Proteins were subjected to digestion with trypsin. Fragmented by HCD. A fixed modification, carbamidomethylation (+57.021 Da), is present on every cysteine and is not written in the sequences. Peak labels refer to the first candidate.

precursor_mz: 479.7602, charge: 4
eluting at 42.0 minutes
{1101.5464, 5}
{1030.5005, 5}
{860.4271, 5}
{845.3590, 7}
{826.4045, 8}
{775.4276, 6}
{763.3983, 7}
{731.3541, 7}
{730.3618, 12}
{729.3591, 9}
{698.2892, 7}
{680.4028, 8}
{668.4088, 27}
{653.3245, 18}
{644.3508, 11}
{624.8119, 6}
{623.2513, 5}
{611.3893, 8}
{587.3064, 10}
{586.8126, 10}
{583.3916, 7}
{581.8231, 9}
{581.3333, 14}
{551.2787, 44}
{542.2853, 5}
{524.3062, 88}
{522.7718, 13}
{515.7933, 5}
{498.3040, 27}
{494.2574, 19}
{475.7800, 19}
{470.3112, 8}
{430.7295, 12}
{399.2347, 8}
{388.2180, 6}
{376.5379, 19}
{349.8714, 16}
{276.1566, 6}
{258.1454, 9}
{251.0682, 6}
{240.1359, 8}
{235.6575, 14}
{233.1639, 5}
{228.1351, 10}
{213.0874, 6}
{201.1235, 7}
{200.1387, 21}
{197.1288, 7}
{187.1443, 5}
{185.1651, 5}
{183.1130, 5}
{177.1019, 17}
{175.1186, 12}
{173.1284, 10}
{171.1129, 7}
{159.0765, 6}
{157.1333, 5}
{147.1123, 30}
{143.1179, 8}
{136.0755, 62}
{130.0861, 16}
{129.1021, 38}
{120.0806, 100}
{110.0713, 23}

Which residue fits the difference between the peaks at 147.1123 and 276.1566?
They sit 129.0443 apart, and that matches glutamate (E) (residue mass 129.0426).

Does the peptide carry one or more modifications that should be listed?
No, none to report.

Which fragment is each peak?
- y1, 147.11
- y2, 276.16
- y6, 775.43
- y6++, 388.22
- y8++, 494.26
- y9++, 522.77
- y10, 1101.55
- y10++, 551.28
- y11++, 624.81
- y12++, 653.32
- b3, 399.23
- b4, 498.30
- b5, 611.39
- b6, 668.41
- y1-H2O, 129.10
- y1-NH3, 130.09
- y2-H2O, 258.15
- a4, 470.31
- a5, 583.39
- immonium F, 120.08

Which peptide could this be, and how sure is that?
IREVLGFGGPDTRLEEK
How sure: very high, 99%